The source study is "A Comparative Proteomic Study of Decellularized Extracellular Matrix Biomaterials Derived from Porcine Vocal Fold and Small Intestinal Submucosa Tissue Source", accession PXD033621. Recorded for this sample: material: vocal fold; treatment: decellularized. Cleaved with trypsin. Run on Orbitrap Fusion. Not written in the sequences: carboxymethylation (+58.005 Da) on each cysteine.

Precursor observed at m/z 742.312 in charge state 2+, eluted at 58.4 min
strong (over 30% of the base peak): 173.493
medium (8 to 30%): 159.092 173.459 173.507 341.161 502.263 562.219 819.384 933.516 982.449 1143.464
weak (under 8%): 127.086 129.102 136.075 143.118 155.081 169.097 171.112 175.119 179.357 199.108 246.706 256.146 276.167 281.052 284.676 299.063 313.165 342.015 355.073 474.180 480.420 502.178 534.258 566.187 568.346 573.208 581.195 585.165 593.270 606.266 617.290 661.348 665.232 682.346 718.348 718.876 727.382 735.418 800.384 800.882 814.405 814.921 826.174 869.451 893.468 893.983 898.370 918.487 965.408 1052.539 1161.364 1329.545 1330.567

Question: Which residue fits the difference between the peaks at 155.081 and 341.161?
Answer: Here the gap is 186.080, a match for tryptophan (W) with its residue mass of 186.079.

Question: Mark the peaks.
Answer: 127.086 [a2]; 136.075 [imm Y]; 155.081 [b2]; 159.092 [imm W]; 175.119 [y1]; 276.167 [y2]; 313.165 [a3]; 341.161 [b3]; 474.180 [a4]; 502.178 [b4]; 502.263 [y4]; 617.290 [y5]; 819.384 [y7]; 982.449 [y8]; 1143.464 [y9]; 1329.545 [y10]

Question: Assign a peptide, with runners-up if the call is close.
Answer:
1) GPWCYTTDPETR - secure, 99%

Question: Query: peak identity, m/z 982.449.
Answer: Identity of m/z 982.449: y8 - the last 8 residues (YTTDPETR), charge 1+.

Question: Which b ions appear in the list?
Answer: b2, b3 and b4.